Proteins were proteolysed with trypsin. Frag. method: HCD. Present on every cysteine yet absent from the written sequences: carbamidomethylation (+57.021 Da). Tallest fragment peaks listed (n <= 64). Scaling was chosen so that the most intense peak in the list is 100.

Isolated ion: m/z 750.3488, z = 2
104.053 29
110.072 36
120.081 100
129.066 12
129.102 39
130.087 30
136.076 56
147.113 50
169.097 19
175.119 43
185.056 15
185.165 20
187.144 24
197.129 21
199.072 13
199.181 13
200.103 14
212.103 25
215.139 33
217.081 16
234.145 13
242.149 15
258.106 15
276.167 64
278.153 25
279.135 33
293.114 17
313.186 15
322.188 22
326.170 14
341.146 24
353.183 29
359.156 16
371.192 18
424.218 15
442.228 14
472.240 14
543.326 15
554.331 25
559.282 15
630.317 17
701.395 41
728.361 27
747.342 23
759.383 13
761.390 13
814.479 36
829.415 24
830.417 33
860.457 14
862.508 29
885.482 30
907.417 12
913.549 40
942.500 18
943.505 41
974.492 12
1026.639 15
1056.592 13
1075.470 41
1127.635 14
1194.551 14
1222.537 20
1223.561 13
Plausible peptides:
1) RVEEVDMSEFMK [0.90]
Modifications: none
Chemical formula: C63H102N16O22S2
Calculated monoisotopic mass: 1498.6796 Da
Explained intensity: 24%
Bond coverage: 4 of 11
Measured neutral mass: 1498.683 Da
Order not fixed by the main ion series: R1-D6, M7-E9
Marked peaks: 104.053 (immonium M) | 120.081 (immonium F) | 129.102 (y1-H2O) | 130.087 (y1-NH3) | 147.113 (y1) | 278.153 (y2) | 728.361 (b6) | 1075.470 (b9) | 1194.551 (a10) | 1222.537 (b10)
Looks chimeric with: ELQALLAQAPADTR, 2+, precursor 748.91. Ions: 175.119 (y1) | 276.167 (y2) | 371.192 (b3) | 442.228 (b4) | 559.282 (y5) | 630.317 (y6) | 829.415 (y8) | 942.500 (y9)